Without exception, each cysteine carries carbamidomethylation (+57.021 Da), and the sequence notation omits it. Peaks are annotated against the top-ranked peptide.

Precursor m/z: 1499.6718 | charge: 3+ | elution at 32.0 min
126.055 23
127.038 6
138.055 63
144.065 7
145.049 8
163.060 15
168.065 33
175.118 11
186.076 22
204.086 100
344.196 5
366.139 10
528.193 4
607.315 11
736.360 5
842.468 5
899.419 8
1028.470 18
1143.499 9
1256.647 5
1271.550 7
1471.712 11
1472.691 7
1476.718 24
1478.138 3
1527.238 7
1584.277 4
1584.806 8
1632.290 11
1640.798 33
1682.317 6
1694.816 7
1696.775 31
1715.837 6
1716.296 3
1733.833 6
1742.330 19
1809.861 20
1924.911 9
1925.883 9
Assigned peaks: y1 +R (175.118); y5 (607.315); y6 +E (736.360); y7 +Y (899.419); y8 +E (1028.470); y9 +D (1143.499); y10 +Q (1271.550); y14 (1696.775); y15 +L (1809.861); y16 +D (1924.911); y24^2+ (1476.718); y25^2+ +T (1527.238); b12 (1471.712); b13 +L (1584.806); HexNAc fragment (138.055); HexNAc fragment (144.065); HexNAc-2H2O (168.065); HexNAc-H2O (186.076); HexNAc (204.086); HexHexNAc (366.139); Hex2HexNAc (528.193); Y0^2+ (1640.798); Y1^2+ (1742.330); int PFV (344.196)
Interpretation: N[Glycan:HexNAc2Hex5]ITPFVTLFHWDLPQSLQDEYEGFLDR 0.90
Elemental formula: C199H294N38O80; Monoisotopic mass: 4496.0105 Da; Precursor error: -3.8 ppm; Matched intensity: 79%; Bond coverage: 12 of 26; Observed mass: 4495.994 Da; Order not shown by the fragments: N1-I2, P4-W11, P14-L17, G23-D26

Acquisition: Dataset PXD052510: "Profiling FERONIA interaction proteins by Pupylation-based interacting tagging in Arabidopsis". The sample was taken from Arabidopsis thaliana. Digestion was done with trypsin. Data were collected with HCD fragmentation on Orbitrap Fusion Lumos.